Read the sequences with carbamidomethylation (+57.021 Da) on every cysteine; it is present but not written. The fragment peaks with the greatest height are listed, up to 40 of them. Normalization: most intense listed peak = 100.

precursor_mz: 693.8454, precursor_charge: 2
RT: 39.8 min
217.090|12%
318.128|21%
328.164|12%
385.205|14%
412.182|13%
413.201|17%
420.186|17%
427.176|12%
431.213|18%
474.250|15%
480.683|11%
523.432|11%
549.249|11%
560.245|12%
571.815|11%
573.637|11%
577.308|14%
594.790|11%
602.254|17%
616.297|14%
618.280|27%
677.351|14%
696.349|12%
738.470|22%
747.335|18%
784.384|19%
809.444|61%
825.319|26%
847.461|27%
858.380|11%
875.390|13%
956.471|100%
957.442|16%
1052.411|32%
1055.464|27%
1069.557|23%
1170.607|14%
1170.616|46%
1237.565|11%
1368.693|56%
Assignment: SETIM(ox)SYELGLK
Match probability: 90%
Molecular formula: C60H99N13O22S | Monoisotopic mass: 1385.6748 Da | Precursor mass error: +1.0 ppm | Matched intensity: 31% | Backbone bonds with an ion: 4 of 11 | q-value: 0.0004 | Species: Caulobacter vibrioides | Measured neutral mass: 1385.676 Da
What each peak is:
217.090|12% <unknown>
318.128|21% <b3>
328.164|12% <unknown>
385.205|14% <unknown>
412.182|13% <unknown>
413.201|17% <b4-H2O>
420.186|17% <unknown>
427.176|12% <unknown>
431.213|18% <b4>
474.250|15% <unknown>
480.683|11% <unknown>
523.432|11% <unknown>
549.249|11% <unknown>
560.245|12% <b5-H2O>
571.815|11% <unknown>
573.637|11% <unknown>
577.308|14% <unknown>
594.790|11% <unknown>
602.254|17% <unknown>
616.297|14% <unknown>
618.280|27% <unknown>
677.351|14% <unknown>
696.349|12% <unknown>
738.470|22% <unknown>
747.335|18% <unknown>
784.384|19% <unknown>
809.444|61% <y7>
825.319|26% <unknown>
847.461|27% <unknown>
858.380|11% <unknown>
875.390|13% <unknown>
956.471|100% <y8>
957.442|16% <unknown>
1052.411|32% <unknown>
1055.464|27% <unknown>
1069.557|23% <y9>
1170.607|14% <y10>
1170.616|46% <unknown>
1237.565|11% <unknown>
1368.693|56% <unknown>

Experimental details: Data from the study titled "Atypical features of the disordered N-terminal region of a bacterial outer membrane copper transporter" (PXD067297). Sample from Caulobacter vibrioides NA1000. The sample: strain: NA1000; medium: PYE. Enzyme: trypsin. Spectra were acquired on timsTOF Pro.